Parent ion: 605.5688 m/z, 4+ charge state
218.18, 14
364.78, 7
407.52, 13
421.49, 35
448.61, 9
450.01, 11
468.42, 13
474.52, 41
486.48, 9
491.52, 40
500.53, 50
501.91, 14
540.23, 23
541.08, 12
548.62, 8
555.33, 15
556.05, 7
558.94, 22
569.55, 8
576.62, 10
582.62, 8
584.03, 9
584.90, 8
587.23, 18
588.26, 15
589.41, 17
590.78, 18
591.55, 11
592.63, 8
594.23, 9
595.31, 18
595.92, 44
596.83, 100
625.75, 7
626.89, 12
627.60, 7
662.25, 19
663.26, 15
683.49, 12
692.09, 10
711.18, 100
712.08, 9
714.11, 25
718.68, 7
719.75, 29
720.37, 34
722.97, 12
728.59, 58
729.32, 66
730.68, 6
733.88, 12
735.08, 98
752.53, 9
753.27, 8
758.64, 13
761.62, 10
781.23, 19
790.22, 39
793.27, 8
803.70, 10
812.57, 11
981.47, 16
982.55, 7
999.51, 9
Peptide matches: {"YVGRDHLGTPATGIGQIHQAEAK": 0.99}
PTMs: none
Calculated monoisotopic mass: 2418.2404 Da
Share of listed intensity explained: 45%
Measured neutral mass: 2418.246 Da
Assignments: 218.18: y2, 364.78: b6²⁺, 421.49: b7²⁺, 450.01: b8²⁺, 474.52: y14³⁺, 500.53: b9²⁺, 576.62: y11²⁺, 626.89: y12²⁺, 662.25: y13²⁺ or b19-H2O³⁺, 683.49: y6, 711.18: y14²⁺, 720.37: b14²⁺, 728.59: b6, 735.08: b21³⁺, 758.64: b22³⁺, 761.62: y15²⁺, 790.22: y16²⁺, 812.57: b16²⁺, 981.47: y9, 999.51: b9

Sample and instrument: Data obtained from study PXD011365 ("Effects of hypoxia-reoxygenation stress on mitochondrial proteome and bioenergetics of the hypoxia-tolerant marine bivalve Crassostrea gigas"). Organism of origin: Magallana gigas. Cleavage enzyme: trypsin. The peptide ions were fragmented by CID. Fragments were measured at unit resolution, so match them within 0.5 m/z.